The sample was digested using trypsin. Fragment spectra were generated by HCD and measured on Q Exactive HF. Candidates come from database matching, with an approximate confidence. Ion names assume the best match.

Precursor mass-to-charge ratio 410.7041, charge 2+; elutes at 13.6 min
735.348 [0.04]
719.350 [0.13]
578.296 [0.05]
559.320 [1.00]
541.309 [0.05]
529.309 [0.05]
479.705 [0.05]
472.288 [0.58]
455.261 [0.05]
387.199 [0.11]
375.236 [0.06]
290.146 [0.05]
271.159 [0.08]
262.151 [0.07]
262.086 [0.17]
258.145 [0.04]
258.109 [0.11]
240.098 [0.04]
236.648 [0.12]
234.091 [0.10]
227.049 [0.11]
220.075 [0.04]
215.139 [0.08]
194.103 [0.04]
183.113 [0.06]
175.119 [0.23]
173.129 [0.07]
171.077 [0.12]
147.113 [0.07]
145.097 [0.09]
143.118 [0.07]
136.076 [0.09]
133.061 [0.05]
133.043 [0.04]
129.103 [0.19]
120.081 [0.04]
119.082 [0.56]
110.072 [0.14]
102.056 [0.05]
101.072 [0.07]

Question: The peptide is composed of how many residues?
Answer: Peptide length = 7 residues.

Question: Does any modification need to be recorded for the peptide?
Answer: Yes; carbamidomethylation on C2.

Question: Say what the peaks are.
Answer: {"175.119": "y1 +R", "262.151": "y2 +S", "375.236": "y3 +L", "472.288": "y4 +P", "236.648": "y4^2", "559.320": "y5 +S", "719.350": "y6 +C[Carbamidomethyl]", "262.086": "b2 +TC[Carbamidomethyl]", "455.261": "y4-NH3", "541.309": "y5-H2O", "271.159": "y5-H2O^2", "234.091": "a2", "133.043": "immonium C(cam)"}

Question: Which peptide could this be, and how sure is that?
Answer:
  TC[Carbamidomethyl]SPLSR (confidence 99%)

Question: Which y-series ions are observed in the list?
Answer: y1, y2, y3, y4, y5 and y6.